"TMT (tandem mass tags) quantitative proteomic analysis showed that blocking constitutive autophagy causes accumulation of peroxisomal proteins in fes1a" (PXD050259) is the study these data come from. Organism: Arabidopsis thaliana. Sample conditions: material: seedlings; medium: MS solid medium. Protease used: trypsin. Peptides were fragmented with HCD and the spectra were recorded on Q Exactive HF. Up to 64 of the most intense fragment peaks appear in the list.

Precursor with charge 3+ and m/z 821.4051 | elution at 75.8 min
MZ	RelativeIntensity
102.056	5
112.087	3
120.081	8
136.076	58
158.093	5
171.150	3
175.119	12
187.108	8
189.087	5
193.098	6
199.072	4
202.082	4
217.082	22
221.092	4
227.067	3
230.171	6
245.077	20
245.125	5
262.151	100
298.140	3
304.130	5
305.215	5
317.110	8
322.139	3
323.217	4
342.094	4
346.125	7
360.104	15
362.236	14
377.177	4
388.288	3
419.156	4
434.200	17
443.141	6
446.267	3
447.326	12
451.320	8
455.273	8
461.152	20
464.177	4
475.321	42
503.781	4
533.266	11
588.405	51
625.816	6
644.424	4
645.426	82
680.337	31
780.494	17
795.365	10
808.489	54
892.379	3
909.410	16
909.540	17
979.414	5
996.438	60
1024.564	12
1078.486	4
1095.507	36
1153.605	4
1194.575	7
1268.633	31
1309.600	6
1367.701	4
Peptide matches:
#1 (tmtpro)-GILGYTDEDVVSNDFVGDSR [secure]
Modified residues: a TMTpro tag on the N-terminus; Molecular formula: C100[13C]7H165N25[15N]2O39; Calculated mass: 2461.1934 Da; Precursor mass error: +0.0 ppm; Intensity explained: 93%; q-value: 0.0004; Precursor neutral mass: 2461.193 Da
Assignments:
262.151	y2
645.426	b4
996.438	y9
136.076	Y immonium
808.489	b5
588.405	b3
475.321	b2
1095.507	y10
680.337	y6
1268.633	b9
217.082	int TD
461.152	int TDED
245.077	int DE
434.200	y4
780.494	a5
909.540	b6
909.410	y8
360.104	int DED
362.236	b1
175.119	y1
1024.564	b7
447.326	a2
533.266	y5
795.365	y7
317.110	int SND
120.081	F immonium
187.108	int VS
1194.575	y11
346.125	int TDE
193.098	int GY-CO
1309.600	y12
245.125	y2-NH3
979.414	y9-NH3
305.215	whole tag
304.130	int GYT-H2O
158.093	y1-NH3
189.087	int TD-CO
102.056	E immonium
342.094	int DED-H2O
1367.701	b10
199.072	int TD-H2O
1078.486	y10-NH3
377.177	y3
221.092	int GY
1153.605	b8
464.177	int SNDF
202.082	int SN
112.087	R-NH3 immonium
892.379	y8-NH3
227.067	int DE-H2O
322.139	int GYT